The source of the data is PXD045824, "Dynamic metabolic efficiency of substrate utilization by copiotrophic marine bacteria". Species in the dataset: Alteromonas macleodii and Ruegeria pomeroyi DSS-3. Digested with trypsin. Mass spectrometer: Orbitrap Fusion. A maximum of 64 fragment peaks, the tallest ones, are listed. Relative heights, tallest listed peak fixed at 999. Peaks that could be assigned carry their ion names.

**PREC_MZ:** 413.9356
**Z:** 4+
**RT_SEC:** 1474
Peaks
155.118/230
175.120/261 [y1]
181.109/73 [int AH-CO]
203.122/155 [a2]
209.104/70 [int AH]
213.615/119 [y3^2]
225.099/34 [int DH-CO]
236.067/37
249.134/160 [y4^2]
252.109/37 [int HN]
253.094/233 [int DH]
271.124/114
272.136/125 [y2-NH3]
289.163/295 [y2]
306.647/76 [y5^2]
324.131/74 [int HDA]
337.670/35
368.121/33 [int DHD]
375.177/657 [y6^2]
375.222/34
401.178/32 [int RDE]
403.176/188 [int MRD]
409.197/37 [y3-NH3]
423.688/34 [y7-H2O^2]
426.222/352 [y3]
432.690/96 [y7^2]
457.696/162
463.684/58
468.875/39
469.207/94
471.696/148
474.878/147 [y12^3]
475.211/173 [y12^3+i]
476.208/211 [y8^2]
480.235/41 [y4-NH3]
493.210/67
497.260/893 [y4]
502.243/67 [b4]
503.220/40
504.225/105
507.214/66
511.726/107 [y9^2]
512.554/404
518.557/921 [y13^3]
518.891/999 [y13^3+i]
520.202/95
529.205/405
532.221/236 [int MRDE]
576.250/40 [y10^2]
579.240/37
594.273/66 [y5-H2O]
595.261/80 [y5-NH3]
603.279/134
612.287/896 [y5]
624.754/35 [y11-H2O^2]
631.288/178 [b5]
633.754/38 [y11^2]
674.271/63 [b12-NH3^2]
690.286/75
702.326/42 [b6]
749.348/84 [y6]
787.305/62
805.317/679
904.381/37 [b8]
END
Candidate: VMRDEASDHDAHNR - confident, 99%
Modified residues: none
Precursor error: +0.7 ppm
Explained intensity: 73%
Backbone bonds with an ion: 13 of 13
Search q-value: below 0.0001
Protein: Polyhydroxyalkanoate depolymerase, intracellular (phaZ, Q5LTW9)
Taxon: Ruegeria pomeroyi